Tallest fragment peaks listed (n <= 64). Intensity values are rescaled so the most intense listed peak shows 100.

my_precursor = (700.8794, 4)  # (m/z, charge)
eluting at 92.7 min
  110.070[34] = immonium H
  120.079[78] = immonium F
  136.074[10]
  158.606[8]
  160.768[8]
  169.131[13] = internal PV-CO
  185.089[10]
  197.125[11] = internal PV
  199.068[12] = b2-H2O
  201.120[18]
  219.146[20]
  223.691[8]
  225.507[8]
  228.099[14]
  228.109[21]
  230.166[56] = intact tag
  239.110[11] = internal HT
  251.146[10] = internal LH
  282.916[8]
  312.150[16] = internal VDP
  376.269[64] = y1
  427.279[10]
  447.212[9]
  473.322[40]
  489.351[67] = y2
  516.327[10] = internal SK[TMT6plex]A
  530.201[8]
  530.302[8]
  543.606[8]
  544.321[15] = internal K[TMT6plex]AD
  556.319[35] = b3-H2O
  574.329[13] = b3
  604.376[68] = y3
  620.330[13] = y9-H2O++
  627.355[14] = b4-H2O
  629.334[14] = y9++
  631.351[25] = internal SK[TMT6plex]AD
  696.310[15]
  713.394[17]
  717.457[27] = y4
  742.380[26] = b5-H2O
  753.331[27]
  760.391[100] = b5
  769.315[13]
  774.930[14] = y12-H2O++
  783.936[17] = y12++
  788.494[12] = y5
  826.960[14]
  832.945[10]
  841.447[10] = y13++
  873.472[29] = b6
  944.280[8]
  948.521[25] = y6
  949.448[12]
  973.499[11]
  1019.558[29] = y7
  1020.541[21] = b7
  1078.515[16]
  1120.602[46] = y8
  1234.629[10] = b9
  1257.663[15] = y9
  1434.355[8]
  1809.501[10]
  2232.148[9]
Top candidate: ESK[TMT6plex]ADIFVDPVLHTAC[Carbamidomethyl]ALDIK[TMT6plex] (very strong)
Formula: C120[13C]8H208N28[15N]2O37S | Calculated mass: 2799.5246 Da | Share of listed intensity explained: 71% | Backbone bonds with an ion: 15 of 20 | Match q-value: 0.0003 | Organism: Mus musculus | Neutral mass: 2799.488 Da

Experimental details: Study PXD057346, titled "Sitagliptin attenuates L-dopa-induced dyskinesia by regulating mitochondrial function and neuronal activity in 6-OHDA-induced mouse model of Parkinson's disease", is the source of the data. This one is from Mus musculus. Recorded for this sample: run type: fraction series; material: striatum; mixed conditions: vehicle + L-dopa and sitagliptin + L-dopa; fraction: fraction 05. Proteins were cut into peptides with trypsin. Peptides were fragmented with HCD and the spectra were recorded on Orbitrap Exploris 240.